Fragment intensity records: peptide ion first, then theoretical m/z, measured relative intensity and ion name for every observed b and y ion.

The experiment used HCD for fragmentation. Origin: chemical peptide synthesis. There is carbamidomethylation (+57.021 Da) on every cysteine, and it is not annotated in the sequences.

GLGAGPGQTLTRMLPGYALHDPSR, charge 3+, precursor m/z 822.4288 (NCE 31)
pic 1353.731 intensité 138 (b(14))
pic 1148.087 intensité 309 (y(22)(2+))
pic 1119.576 intensité 75 (y(21)(2+))
pic 1112.548 intensité 734 (y(10))
pic 1084.057 intensité 532 (y(20)(2+))
pic 1055.547 intensité 553 (y(19)(2+))
pic 1054.041 intensité 83 (b(21)(2+))
pic 1015.496 intensité 101 (y(9))
pic 1007.020 intensité 100 (y(18)(2+))
pic 978.510 intensité 54 (y(17)(2+))
pic 958.474 intensité 68 (y(8))
pic 914.480 intensité 227 (y(16)(2+))
pic 863.956 intensité 109 (y(15)(2+))
pic 807.414 intensité 71 (y(14)(2+))
pic 795.411 intensité 121 (y(7))
pic 724.374 intensité 103 (y(6))
pic 677.369 intensité 69 (b(14)(2+))
pic 620.827 intensité 69 (b(13)(2+))
pic 611.290 intensité 213 (y(5))
pic 556.778 intensité 415 (y(10)(2+))
pic 555.307 intensité 63 (b(12)(2+))
pic 510.267 intensité 25 (b(7))
pic 508.251 intensité 24 (y(9)(2+))
pic 474.231 intensité 92 (y(4))
pic 453.246 intensité 127 (b(6))
pic 398.209 intensité 49 (y(7)(2+))
pic 362.690 intensité 30 (y(6)(2+))
pic 359.204 intensité 1000 (y(3))
pic 356.193 intensité 112 (b(5))
pic 306.148 intensité 107 (y(5)(2+))
pic 299.171 intensité 103 (b(4))
pic 228.134 intensité 377 (b(3))
pic 175.119 intensité 116 (y(1))
pic 171.113 intensité 164 (b(2))

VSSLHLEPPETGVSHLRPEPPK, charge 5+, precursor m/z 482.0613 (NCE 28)
pic 772.415 intensité 344 (y(14)(2+))
pic 766.409 intensité 139 (b(7))
pic 723.889 intensité 319 (y(13)(2+))
pic 659.367 intensité 1000 (y(12)(2+))
pic 646.346 intensité 65 (b(18)(3+))
pic 637.367 intensité 356 (b(6))
pic 608.844 intensité 678 (y(11)(2+))
pic 567.314 intensité 66 (y(5))
pic 547.630 intensité 717 (y(15)(3+))
pic 545.282 intensité 127 (b(10)(2+))
pic 530.799 intensité 351 (y(9)(2+))
pic 515.279 intensité 242 (y(14)(3+))
pic 487.283 intensité 88 (y(8)(2+))
pic 482.928 intensité 152 (y(13)(3+))
pic 480.761 intensité 108 (b(9)(2+))
pic 439.914 intensité 282 (y(12)(3+))
pic 432.235 intensité 128 (b(8)(2+))
pic 406.231 intensité 69 (y(11)(3+))
pic 383.708 intensité 70 (b(7)(2+))
pic 354.201 intensité 75 (y(9)(3+))
pic 341.218 intensité 294 (y(3))
pic 244.166 intensité 53 (y(2))
pic 187.108 intensité 179 (b(2))
pic 147.113 intensité 180 (y(1))

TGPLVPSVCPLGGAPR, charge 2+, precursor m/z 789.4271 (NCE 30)
pic 1209.641 intensité 32 (y(12))
pic 1110.572 intensité 1000 (y(11))
pic 1013.520 intensité 27 (y(10))
pic 827.419 intensité 27 (y(8))
pic 710.392 intensité 7 (y(14)(2+))
pic 667.389 intensité 30 (y(7))
pic 605.324 intensité 9 (y(12)(2+))
pic 555.790 intensité 47 (y(11)(2+))
pic 468.282 intensité 203 (b(5))
pic 457.252 intensité 7 (y(5))
pic 369.213 intensité 174 (b(4))
pic 272.172 intensité 6 (y(2))
pic 256.129 intensité 72 (b(3))
pic 175.119 intensité 5 (y(1))

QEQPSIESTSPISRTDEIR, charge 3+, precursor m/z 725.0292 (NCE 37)
pic 958.490 intensité 107 (y(17)(2+))
pic 894.460 intensité 1000 (y(16)(2+))
pic 845.934 intensité 349 (y(15)(2+))
pic 802.418 intensité 199 (y(14)(2+))
pic 745.876 intensité 510 (y(13)(2+))
pic 681.355 intensité 401 (y(12)(2+))
pic 637.839 intensité 31 (y(11)(2+))
pic 633.320 intensité 104 (y(5))
pic 587.315 intensité 44 (y(10)(2+))
pic 543.799 intensité 75 (y(9)(2+))
pic 417.246 intensité 297 (y(3))
pic 386.167 intensité 117 (b(3))
pic 288.203 intensité 581 (y(2))
pic 258.108 intensité 226 (b(2))
pic 175.119 intensité 342 (y(1))

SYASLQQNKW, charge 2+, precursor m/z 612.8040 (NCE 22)
pic 1020.511 intensité 275 (b(9))
pic 974.505 intensité 920 (y(8))
pic 903.468 intensité 689 (y(7))
pic 892.416 intensité 98 (b(8))
pic 816.436 intensité 245 (y(6))
pic 778.373 intensité 89 (b(7))
pic 703.352 intensité 451 (y(5))
pic 650.314 intensité 117 (b(6))
pic 575.294 intensité 285 (y(4))
pic 569.288 intensité 96 (y(9)(2+))
pic 522.256 intensité 138 (b(5))
pic 510.759 intensité 114 (b(9)(2+))
pic 487.756 intensité 334 (y(8)(2+))
pic 452.238 intensité 30 (y(7)(2+))
pic 447.235 intensité 200 (y(3))
pic 409.172 intensité 201 (b(4))
pic 408.722 intensité 29 (y(6)(2+))
pic 352.180 intensité 6 (y(5)(2+))
pic 333.192 intensité 185 (y(2))
pic 322.140 intensité 544 (b(3))
pic 251.103 intensité 1000 (b(2))
pic 205.097 intensité 490 (y(1))

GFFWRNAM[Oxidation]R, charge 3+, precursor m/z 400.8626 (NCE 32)
pic 694.346 intensité 21 (b(5))
pic 572.279 intensité 11 (y(8)(2+))
pic 507.234 intensité 80 (y(4))
pic 498.745 intensité 1000 (y(7)(2+))
pic 440.217 intensité 12 (b(7)(2+))
pic 425.211 intensité 792 (y(6)(2+))
pic 352.166 intensité 10 (b(3))
pic 347.677 intensité 11 (b(5)(2+))
pic 332.171 intensité 158 (y(5)(2+))
pic 322.154 intensité 34 (y(2))
pic 254.121 intensité 11 (y(4)(2+))
pic 205.097 intensité 281 (b(2))
pic 197.099 intensité 8 (y(3)(2+))
pic 175.119 intensité 743 (y(1))

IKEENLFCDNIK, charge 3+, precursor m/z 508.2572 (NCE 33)
pic 1281.578 intensité 6 (y(10))
pic 1263.567 intensité 4 (b(10))
pic 1152.535 intensité 10 (y(9))
pic 1023.493 intensité 5 (y(8))
pic 909.450 intensité 24 (y(7))
pic 874.467 intensité 12 (b(7))
pic 796.366 intensité 463 (y(6))
pic 727.398 intensité 221 (b(6))
pic 705.340 intensité 54 (y(11)(2+))
pic 649.297 intensité 1000 (y(5))
pic 614.314 intensité 251 (b(5))
pic 500.271 intensité 42 (b(4))
pic 489.267 intensité 194 (y(4))
pic 398.687 intensité 79 (y(6)(2+))
pic 374.240 intensité 114 (y(3))
pic 371.229 intensité 42 (b(3))
pic 364.203 intensité 19 (b(6)(2+))
pic 325.152 intensité 44 (y(5)(2+))
pic 307.661 intensité 24 (b(5)(2+))
pic 260.197 intensité 45 (y(2))
pic 242.186 intensité 46 (b(2))
pic 147.113 intensité 79 (y(1))

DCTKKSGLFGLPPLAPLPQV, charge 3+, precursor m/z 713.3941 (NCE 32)
pic 1304.667 intensité 11 (b(12))
pic 1207.614 intensité 125 (b(11))
pic 1011.048 intensité 18 (b(19)(2+))
pic 931.561 intensité 42 (y(9))
pic 898.492 intensité 172 (b(17)(2+))
pic 841.950 intensité 85 (b(16)(2+))
pic 793.424 intensité 325 (b(15)(2+))
pic 757.905 intensité 98 (b(14)(2+))
pic 701.363 intensité 41 (b(13)(2+))
pic 652.837 intensité 61 (b(12)(2+))
pic 633.302 intensité 14 (b(5))
pic 624.372 intensité 15 (y(6))
pic 604.311 intensité 37 (b(11)(2+))
pic 553.334 intensité 71 (y(5))
pic 456.282 intensité 13 (y(4))
pic 377.113 intensité 18 (b(3))
pic 343.198 intensité 1000 (y(3))
pic 276.065 intensité 48 (b(2))
pic 246.145 intensité 71 (y(2))
pic 118.086 intensité 44 (y(1))